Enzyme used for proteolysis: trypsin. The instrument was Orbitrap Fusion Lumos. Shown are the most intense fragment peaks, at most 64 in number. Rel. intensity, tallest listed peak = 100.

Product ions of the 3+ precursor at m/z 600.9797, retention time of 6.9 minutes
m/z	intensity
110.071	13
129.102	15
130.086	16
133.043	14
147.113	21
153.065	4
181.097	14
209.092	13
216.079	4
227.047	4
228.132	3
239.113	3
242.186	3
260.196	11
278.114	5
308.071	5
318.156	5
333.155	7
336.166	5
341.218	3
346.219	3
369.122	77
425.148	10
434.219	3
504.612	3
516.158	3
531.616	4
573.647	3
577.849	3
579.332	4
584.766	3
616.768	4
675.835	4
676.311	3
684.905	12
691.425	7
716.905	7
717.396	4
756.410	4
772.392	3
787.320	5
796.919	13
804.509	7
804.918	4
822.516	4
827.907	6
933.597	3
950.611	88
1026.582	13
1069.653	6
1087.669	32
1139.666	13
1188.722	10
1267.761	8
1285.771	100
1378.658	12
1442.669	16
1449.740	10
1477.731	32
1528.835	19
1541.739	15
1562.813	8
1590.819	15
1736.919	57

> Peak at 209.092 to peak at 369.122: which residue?
Gap 160.030: cysteine (C) with carbamidomethylation, residue mass 160.031.

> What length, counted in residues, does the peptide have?
The peptide is 15 residues long.

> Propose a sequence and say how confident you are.
(pyro)-QPC(cam)M(ox)PTHPQRPLVLK (0.99)

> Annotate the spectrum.
| m/z | ion |
|---|---|
| 110.07 | imm. H |
| 129.10 | y1-H2O |
| 130.09 | y1-NH3 |
| 133.04 | imm. C(cam) |
| 147.11 | y1 |
| 181.10 | a2 |
| 209.09 | b2 |
| 239.11 | int TH |
| 242.19 | y2-H2O |
| 260.20 | y2 |
| 308.07 | int C(cam)M(ox) |
| 318.16 | int PTH-H2O |
| 336.17 | int PTH |
| 369.12 | b3 |
| 516.16 | b4 |
| 531.62 | y13^3+ |
| 616.77 | b10^2+ |
| 684.91 | y12-CH4SO^2+ |
| 691.43 | int PQRPLV |
| 716.91 | y12^2+ |
| 787.32 | b7-CH4SO |
| 796.92 | y13^2+ |
| 827.91 | b14^2+ |
| 933.60 | y8-NH3 |
| 950.61 | y8 |
| 1087.67 | y9 |
| 1188.72 | y10 |
| 1267.76 | y11-H2O |
| 1285.77 | y11 |
| 1378.66 | b12-CH4SO |
| 1442.67 | b12 |
| 1477.73 | b13-CH4SO |
| 1528.84 | y13-CH4SO |
| 1541.74 | b13 |
| 1590.82 | b14-CH4SO |